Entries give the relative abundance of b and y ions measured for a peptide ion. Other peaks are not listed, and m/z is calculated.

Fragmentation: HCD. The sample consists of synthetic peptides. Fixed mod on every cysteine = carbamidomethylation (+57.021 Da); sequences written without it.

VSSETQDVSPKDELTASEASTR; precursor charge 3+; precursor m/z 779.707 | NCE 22
    [187.108, 33.6] b2
    [363.199, 6.5] y3
    [403.182, 6.9] b4
    [411.701, 11.5] y8++
    [434.236, 13.0] y4
    [563.278, 14.0] y5
    [632.289, 8.1] b6
    [650.310, 45.1] y6
    [701.820, 7.5] b13++
    [702.852, 32.9] y13++
    [721.348, 32.5] y7
    [746.368, 67.6] y14++
    [758.362, 24.8] b14++
    [795.902, 28.2] y15++
    [808.886, 9.5] b15++
    [822.395, 47.0] y8
    [844.405, 16.5] b16++
    [846.384, 14.2] b8
    [853.416, 30.0] y16++
    [887.921, 4.9] b17++
    [917.445, 28.1] y17++
    [933.416, 9.4] b9
    [935.479, 7.7] y9
    [967.969, 42.4] y18++
    [1032.490, 22.0] y19++
    [1076.006, 100.0] y20++
    [1119.522, 42.5] y21++

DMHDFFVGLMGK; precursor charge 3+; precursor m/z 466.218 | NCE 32
    [147.113, 17.9] y1
    [204.134, 54.2] y2
    [302.678, 2.4] y6++
    [335.175, 61.6] y3
    [384.134, 16.4] b3
    [448.259, 10.4] y4
    [499.161, 52.8] b4
    [505.280, 100.0] y5
    [604.349, 24.8] y6
    [646.229, 59.6] b5
    [793.297, 39.4] b6
    [892.366, 1.6] b7
    [949.387, 2.1] b8

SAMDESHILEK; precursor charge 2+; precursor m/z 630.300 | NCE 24
    [147.113, 23.7] y1
    [159.076, 30.9] b2
    [276.155, 16.5] y2
    [290.117, 6.1] b3
    [389.239, 18.5] y3
    [405.144, 10.6] b4
    [485.746, 12.9] y8++
    [502.324, 9.6] y4
    [534.186, 3.8] b5
    [551.266, 100.0] y9++
    [586.784, 24.1] y10++
    [639.382, 9.3] y5
    [726.414, 18.4] y6
    [758.277, 6.6] b7
    [855.457, 16.0] y7
    [871.361, 11.8] b8
    [970.484, 32.3] y8
    [984.445, 10.3] b9
    [1101.525, 20.6] y9
    [1113.488, 7.3] b10

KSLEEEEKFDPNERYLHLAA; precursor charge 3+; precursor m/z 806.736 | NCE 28
    [161.092, 10.1] y2
    [216.134, 8.0] b2
    [274.176, 11.9] y3
    [329.218, 4.5] b3
    [411.235, 16.7] y4
    [458.261, 6.8] b4
    [560.780, 3.4] b9++
    [587.304, 7.4] b5
    [592.315, 100.0] y10++
    [618.293, 33.8] b10++
    [649.828, 5.0] y11++
    [716.346, 77.6] b6
    [723.362, 6.0] y12++
    [787.410, 8.6] y13++
    [845.389, 12.2] b7
    [851.931, 7.1] y14++
    [916.452, 6.9] y15++
    [947.945, 4.3] b15++
    [973.484, 13.2] b8
    [980.974, 10.1] y16++
    [1004.487, 31.5] b16++
    [1045.495, 5.8] y17++
    [1073.016, 45.9] b17++
    [1102.037, 12.9] y18++
    [1145.553, 16.1] y19++
    [1183.622, 19.3] y10
    [1235.579, 39.3] b10
    [1298.649, 5.8] y11

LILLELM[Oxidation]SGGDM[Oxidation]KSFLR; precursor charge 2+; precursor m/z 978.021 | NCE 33
    [175.119, 15.0] y1
    [227.175, 100.0] b2
    [288.203, 4.9] y2
    [340.259, 53.7] b3
    [435.271, 7.0] y3
    [453.344, 8.8] b4
    [522.303, 13.1] y4
    [557.271, 2.3] y10++
    [582.386, 16.6] b5
    [630.789, 4.4] y11++
    [650.398, 6.5] y5
    [687.331, 7.2] y12++
    [695.470, 2.3] b6
    [751.853, 5.2] y13++
    [797.434, 9.8] y6
    [808.395, 2.6] y14++
    [864.937, 3.8] y15++
    [912.461, 2.3] y7
    [969.482, 7.5] y8
    [1026.504, 11.3] y9
    [1113.536, 26.0] y10
    [1260.571, 11.3] y11
    [1373.655, 6.6] y12
    [1502.698, 6.1] y13
    [1728.866, 2.5] y15

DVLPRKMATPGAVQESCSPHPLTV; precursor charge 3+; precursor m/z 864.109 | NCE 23
    [118.086, 4.9] y1
    [215.103, 30.3] b2
    [219.134, 9.9] y2
    [328.187, 9.8] b3
    [429.271, 56.8] y4
    [506.784, 8.4] b9++
    [555.310, 10.1] b10++
    [566.330, 9.8] y5
    [619.340, 35.9] b12++
    [627.793, 20.6] y11++
    [663.382, 26.2] y6
    [668.874, 89.6] b13++
    [677.327, 18.8] y12++
    [732.903, 87.3] b14++
    [750.414, 25.8] y7
    [789.883, 100.0] y15++
    [797.424, 76.5] b15++
    [840.406, 13.6] y16++
    [840.941, 37.1] b16++
    [910.445, 33.7] y8
    [911.513, 15.2] b8
    [920.956, 15.1] b17++
    [964.472, 21.8] b18++
    [997.477, 67.6] y9
    [1012.561, 55.1] b9
    [1081.528, 69.9] b20++
    [1126.520, 68.9] y10
    [1132.070, 15.2] y21++
    [1254.578, 36.5] y11
    [1336.741, 16.2] b13
    [1353.647, 10.9] y12

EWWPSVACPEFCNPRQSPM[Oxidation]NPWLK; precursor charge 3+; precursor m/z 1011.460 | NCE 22
    [316.129, 34.5] b2
    [502.208, 18.2] b3
    [543.329, 1.9] y4
    [685.356, 1.8] y11++
    [785.362, 3.8] b6
    [856.399, 2.8] b7
    [1008.975, 19.4] y16++
    [1088.990, 14.1] y17++
    [1124.508, 35.4] y18++
    [1174.043, 5.4] y19++
    [1217.559, 6.4] y20++
    [1266.085, 100.0] y21++
    [1359.125, 5.9] y22++

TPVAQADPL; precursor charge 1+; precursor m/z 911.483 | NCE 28
    [199.108, 5.3] b2
    [229.155, 13.8] y2
    [298.176, 14.9] b3
    [344.182, 4.5] y3
    [369.213, 18.8] b4
    [415.219, 1.6] y4
    [497.272, 24.0] b5
    [543.277, 4.6] y5
    [568.309, 22.1] b6
    [614.314, 7.1] y6
    [683.336, 100.0] b7
    [810.436, 2.1] y8